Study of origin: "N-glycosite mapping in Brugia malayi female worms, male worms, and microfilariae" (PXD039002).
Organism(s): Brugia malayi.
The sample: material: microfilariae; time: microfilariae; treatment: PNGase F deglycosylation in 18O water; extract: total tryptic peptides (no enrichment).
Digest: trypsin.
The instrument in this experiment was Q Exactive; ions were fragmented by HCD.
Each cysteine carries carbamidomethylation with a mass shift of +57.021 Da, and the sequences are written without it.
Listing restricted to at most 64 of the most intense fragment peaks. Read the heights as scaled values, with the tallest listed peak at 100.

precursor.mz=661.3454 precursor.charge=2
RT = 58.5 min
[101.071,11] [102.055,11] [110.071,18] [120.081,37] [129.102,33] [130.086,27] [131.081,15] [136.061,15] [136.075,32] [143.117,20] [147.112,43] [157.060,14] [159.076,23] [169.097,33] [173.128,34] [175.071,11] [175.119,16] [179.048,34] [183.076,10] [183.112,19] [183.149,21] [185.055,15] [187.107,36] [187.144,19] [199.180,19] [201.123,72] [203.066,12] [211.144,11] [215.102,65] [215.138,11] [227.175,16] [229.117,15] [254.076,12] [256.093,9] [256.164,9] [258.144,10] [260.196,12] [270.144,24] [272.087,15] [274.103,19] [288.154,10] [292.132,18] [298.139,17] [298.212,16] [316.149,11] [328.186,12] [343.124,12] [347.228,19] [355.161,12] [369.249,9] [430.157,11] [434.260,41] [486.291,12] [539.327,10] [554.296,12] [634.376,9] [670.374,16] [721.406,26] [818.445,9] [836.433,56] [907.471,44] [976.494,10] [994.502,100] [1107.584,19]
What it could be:
1) VDISADSSISSIK - high
Formula: C55H96N14O23 | Precursor error: -0.8 ppm | Matched intensity: 47% | Bonds covered: 10 of 12 | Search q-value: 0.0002 | Neutral mass: 1320.676 Da
Peak identities: 994.502 is y_10, 215.102 is b_2, 836.433 is y_8, 907.471 is y_9, 147.112 is y_1, 434.260 is y_4, 187.107 is a_2, 129.102 is y_1-H2O, 130.086 is y_1-NH3, 721.406 is y_7, 270.144 is internal SSI-H2O, 1107.584 is y_11, 347.228 is y_3, 274.103 is internal SAD, 298.139 is internal DIS-H2O, 328.186 is b_3, 260.196 is y_2, 554.296 is y_11^2+, 316.149 is internal DIS, 288.154 is internal SSI, 976.494 is y_10-H2O, 256.093 is internal SAD-H2O, 634.376 is y_6